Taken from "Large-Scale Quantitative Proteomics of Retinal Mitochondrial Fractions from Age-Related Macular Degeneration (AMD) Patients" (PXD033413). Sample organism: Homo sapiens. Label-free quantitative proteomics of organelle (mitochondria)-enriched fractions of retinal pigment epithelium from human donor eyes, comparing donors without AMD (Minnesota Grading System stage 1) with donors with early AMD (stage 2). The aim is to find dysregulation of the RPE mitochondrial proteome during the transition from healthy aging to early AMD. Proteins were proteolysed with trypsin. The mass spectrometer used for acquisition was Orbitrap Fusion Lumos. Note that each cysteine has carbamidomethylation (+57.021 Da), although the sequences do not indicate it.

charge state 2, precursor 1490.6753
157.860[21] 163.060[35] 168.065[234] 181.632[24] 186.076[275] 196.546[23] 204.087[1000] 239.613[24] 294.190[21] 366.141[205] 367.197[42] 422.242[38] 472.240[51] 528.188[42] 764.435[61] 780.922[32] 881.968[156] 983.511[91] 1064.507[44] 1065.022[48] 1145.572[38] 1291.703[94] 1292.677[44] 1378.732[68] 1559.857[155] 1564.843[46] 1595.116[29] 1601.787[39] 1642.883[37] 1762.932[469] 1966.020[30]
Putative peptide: TPSVSPN[+1419.5022]ITQLFQK at M+1 [90%]
Calculated mass: 2978.3377 Da
Backbone bonds with an ion: 3 of 13
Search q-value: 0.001
Protein: Retinal-specific phospholipid-transporting ATPase ABCA4 (ABCA4, P78363)
Location: 1463-1476
Species: Homo sapiens
Ions assigned:
mz,ion
204.09,HexNAc oxonium
1762.93,Y1
186.08,HexNAc-H2O oxonium
168.07,HexNAc-2H2O oxonium
366.14,HexHexNAc oxonium
881.97,Y1(2+)
1559.86,Y0
983.51,Y2(2+)
764.44,y6
472.24,b5
367.20,b4-H2O
528.19,Hex2HexNAc oxonium
1145.57,Y4(2+)
422.24,y3
1966.02,Y2